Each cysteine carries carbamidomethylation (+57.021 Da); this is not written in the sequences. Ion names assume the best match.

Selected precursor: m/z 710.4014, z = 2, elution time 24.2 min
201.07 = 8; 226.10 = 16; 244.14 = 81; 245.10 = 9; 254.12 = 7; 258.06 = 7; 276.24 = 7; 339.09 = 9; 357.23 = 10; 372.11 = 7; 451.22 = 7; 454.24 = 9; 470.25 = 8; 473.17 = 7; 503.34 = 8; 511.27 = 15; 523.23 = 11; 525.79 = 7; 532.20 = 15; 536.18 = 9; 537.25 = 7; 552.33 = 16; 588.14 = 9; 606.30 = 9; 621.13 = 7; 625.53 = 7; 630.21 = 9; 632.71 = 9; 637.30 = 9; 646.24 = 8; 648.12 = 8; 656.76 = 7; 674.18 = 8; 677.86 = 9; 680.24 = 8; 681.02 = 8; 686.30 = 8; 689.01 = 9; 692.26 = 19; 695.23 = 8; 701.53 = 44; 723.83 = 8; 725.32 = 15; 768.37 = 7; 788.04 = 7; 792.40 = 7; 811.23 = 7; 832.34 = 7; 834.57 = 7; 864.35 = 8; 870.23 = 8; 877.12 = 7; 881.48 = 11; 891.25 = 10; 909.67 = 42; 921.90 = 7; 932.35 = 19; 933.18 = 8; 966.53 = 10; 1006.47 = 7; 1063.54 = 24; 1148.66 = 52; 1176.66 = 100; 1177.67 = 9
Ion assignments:
244.14 y2+
357.23 y3+
511.27 y5+
966.53 y10+
254.12 b2+
454.24 b4+
725.32 b7+
1006.47 b10+
1063.54 b11+
1176.66 b12+
637.30 b13++
881.48 a9+
226.10 a2+ or y2-H2O+
523.23 a5+ or b11-H2O++
1148.66 a12+ or y12-H2O+
701.53 precursor-H2O++
1177.67 b12+ iso1
Shortlist:
* RPSLPSSPSPGLPK | near certain, 99%
Modified residues: none
Chemical formula: C63H106N18O19
Calculated monoisotopic mass: 1418.7882 Da
Precursor mass error: +0.1 ppm
Explained intensity: 49%
Backbone bonds with an ion: 8 of 13
Protein: Transforming growth factor beta-1-induced transcript 1 protein (TGFB1I1, O43294)
Protein's organism: Homo sapiens

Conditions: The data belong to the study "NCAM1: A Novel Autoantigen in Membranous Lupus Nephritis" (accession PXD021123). organism=Homo sapiens. Digestion protease: trypsin. Fragment spectra were generated by HCD and measured on Orbitrap Fusion Lumos. Expect fragment mass errors of up to 0.5 m/z.